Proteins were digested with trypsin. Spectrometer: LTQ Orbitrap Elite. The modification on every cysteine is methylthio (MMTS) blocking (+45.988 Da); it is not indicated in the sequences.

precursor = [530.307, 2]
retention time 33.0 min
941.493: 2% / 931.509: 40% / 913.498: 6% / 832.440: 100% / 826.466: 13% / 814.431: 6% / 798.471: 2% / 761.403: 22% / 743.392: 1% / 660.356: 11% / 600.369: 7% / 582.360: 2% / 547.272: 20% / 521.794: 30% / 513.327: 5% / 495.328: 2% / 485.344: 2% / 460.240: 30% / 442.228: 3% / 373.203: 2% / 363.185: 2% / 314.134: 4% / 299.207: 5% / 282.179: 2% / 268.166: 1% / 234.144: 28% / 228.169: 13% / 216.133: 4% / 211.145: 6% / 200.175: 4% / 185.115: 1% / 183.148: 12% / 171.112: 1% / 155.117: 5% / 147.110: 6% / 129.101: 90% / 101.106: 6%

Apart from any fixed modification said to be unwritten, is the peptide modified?
No, nothing to report.

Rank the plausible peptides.
* KVATLSPESK: confident

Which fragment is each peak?
a1 101.106; y1-H2O 129.101; y1 147.110; int VA 171.112; a2 200.175; b2-NH3 211.145; y2-H2O 216.133; b2 228.169; y2 234.144; b3-NH3 282.179; b3 299.207; int SPE 314.134; y3 363.185; y4-H2O 442.228; y4 460.240; b5-H2O 495.328; p-NH3 2+ 521.794; y5 547.272; b6-H2O 582.360; b6 600.369; y6 660.356; y7-H2O 743.392; y7 761.403; a8 798.471; y8-H2O 814.431; b8 826.466; y8 832.440; b9 913.498; y9 931.509

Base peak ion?
That peak, m/z 832.440, is y8: the last 8 residues (ATLSPESK), charge 1+.

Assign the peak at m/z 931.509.
m/z: 931.509 | Ion: y9 | Description: the last 9 residues (VATLSPESK), charge 1+

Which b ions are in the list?
b2, b3, b6, b8 and b9.